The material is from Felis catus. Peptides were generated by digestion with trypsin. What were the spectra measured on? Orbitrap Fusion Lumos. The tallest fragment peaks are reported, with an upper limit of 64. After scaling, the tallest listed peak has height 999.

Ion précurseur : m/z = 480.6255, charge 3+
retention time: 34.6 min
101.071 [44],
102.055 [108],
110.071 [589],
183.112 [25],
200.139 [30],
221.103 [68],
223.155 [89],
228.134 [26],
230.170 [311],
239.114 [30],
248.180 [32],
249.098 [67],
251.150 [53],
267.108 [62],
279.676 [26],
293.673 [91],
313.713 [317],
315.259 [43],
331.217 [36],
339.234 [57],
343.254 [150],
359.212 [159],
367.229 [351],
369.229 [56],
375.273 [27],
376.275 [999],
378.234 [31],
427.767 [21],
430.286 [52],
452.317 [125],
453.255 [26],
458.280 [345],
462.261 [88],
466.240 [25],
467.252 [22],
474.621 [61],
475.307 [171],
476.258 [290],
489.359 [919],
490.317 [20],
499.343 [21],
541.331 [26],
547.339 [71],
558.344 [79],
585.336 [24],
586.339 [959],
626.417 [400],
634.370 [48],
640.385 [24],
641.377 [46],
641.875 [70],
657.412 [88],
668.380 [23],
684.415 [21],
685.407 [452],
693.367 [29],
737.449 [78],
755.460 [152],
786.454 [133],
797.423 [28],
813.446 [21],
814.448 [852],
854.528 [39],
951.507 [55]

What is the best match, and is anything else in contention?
{"(tmt)-EVQVEHIK(tmt)": "99%"}

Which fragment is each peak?
- 376.275: y1 +K(tmt)
- 489.359: y2 +I
- 626.417: y3 +H
- 313.713: y3²⁺
- 755.460: y4 +E
- 378.234: y4²⁺
- 854.528: y5 +V
- 427.767: y5²⁺
- 541.331: y7²⁺ +VQ
- 359.212: b1 +(tmt)-E
- 458.280: b2 +V
- 586.339: b3 +Q
- 685.407: b4 +V
- 814.448: b5 +E
- 951.507: b6 +H
- 476.258: b6²⁺
- 737.449: y4-H2O
- 369.229: y4-H2O²⁺
- 668.380: b4-NH3
- 797.423: b5-NH3
- 467.252: b6-H2O²⁺
- 331.217: a1
- 430.286: a2
- 558.344: a3
- 657.412: a4
- 786.454: a5
- 474.621: parent-H2O³⁺
- 200.139: internal-VQ-CO
- 223.155: internal-HI-CO
- 228.134: internal-VQ
- 239.114: internal-EH-CO
- 249.098: internal-EH-H2O
- 251.150: internal-HI
- 267.108: internal-EH
- 101.071: imm(Q)
- 102.055: imm(E)
- 110.071: imm(H)
- 230.170: whole tag

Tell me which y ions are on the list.
y1, y2, y3, y4, y5 and y7.

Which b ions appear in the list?
b1, b2, b3, b4, b5 and b6.